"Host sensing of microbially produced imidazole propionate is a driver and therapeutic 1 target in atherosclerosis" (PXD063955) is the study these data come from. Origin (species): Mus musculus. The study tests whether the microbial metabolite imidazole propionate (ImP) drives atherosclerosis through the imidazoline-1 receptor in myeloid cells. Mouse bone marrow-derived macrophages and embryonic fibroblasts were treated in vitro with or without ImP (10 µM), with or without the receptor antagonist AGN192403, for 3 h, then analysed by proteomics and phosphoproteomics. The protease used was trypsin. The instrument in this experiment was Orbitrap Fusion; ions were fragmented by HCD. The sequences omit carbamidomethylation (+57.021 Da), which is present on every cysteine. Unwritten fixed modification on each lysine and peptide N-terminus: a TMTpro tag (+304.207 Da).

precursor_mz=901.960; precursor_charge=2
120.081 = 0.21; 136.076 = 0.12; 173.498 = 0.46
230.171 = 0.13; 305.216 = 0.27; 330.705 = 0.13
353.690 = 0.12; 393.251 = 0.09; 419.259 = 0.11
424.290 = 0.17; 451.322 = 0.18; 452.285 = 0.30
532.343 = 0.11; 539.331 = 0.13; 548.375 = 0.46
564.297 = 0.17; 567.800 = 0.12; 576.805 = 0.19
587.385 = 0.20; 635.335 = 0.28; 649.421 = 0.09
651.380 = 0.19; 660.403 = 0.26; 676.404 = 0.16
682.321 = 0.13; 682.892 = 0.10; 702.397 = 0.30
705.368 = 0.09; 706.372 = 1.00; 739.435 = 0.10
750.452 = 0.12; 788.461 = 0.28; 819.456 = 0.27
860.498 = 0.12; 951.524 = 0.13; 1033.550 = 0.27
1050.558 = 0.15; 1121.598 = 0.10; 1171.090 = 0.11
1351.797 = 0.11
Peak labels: 682.321 is y6; 651.380 is b3; 750.452 is b4; 1050.558 is b7; 1121.598 is b8; 860.498 is b5-H2O; 120.081 is immonium F; 305.216 is whole tag
ID: AFQVQDGAPGTFNF
Confidence: 65%
Observed mass: 1801.905 Da